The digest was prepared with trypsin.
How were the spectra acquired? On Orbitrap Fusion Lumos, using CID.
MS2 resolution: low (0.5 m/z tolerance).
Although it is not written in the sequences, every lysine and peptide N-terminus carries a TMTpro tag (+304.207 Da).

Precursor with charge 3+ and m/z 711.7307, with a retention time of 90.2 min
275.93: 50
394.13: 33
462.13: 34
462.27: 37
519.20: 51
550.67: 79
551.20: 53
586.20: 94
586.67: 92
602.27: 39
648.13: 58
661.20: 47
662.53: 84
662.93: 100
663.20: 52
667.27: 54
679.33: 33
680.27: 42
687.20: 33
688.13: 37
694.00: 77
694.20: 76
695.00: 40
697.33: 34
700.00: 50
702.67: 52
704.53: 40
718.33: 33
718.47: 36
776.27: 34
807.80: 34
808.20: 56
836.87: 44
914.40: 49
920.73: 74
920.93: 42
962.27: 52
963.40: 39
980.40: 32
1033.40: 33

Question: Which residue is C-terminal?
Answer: That is arginine (R).

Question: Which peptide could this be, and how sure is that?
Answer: ALLLAQWAWQEGSVTR (prob. 99%)

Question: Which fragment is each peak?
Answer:
586.20 → b8^2
648.13 → y6
962.27 → y8
519.20 → y5
275.93 → y2
914.40 → b6
602.27 → b3
963.40 → y8 isotope
462.13 → y4
697.33 → b4-H2O
776.27 → y7
807.80 → b11^2
1033.40 → y9
679.33 → b9^2
980.40 → b15^2

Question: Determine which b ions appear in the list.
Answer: b3, b6, b8, b9, b11 and b15.

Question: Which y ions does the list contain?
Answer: y2, y4, y5, y6, y7, y8 and y9.

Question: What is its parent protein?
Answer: Transducin beta-like protein 3 (TBL3, Q12788), residues 87 to 102.

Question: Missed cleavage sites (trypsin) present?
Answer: None.